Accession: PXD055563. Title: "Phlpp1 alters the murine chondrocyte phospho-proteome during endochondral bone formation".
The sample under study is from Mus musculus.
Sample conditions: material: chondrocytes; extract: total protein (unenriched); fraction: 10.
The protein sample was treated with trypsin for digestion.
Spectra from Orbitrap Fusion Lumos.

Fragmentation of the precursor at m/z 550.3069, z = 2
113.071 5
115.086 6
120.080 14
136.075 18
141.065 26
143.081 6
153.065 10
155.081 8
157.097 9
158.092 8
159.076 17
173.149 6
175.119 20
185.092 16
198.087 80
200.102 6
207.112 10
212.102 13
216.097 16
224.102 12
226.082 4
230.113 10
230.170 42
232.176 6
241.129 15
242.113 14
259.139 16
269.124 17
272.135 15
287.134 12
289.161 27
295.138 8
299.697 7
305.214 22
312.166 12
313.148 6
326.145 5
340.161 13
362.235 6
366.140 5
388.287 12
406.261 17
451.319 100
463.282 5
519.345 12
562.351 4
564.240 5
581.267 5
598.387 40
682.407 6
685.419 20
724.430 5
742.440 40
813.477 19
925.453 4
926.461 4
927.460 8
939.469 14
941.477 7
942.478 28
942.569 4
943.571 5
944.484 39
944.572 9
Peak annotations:
m/z 451.319: y1
m/z 198.087: b3-H2O
m/z 598.387: y2
m/z 742.440: y4
m/z 141.065: b2-H2O
m/z 305.214: whole tag
m/z 685.419: y3
m/z 813.477: y5
m/z 159.076: b2
m/z 269.124: b4-H2O
m/z 259.139: a4
m/z 216.097: b3
m/z 120.080: imm. F
m/z 212.102: int. TGA-H2O
m/z 340.161: b5-H2O
m/z 287.134: b4
m/z 230.113: int. TGA
m/z 200.102: int. GAA
m/z 115.086: int. AA-CO
m/z 143.081: int. AA
m/z 724.430: y4-H2O
Best match: GTGAAGSFK[+304.2071]
Assignment confidence: 99%
Calculated mass: 1098.5994 Da; Precursor mass error: -0.2 ppm; Explained intensity: 51%; Backbone bonds with an ion: 7 of 8; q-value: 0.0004; From protein: Histone H1.1 (H1-1, P43275); Protein's organism: Mus musculus; Measured neutral mass: 1098.599 Da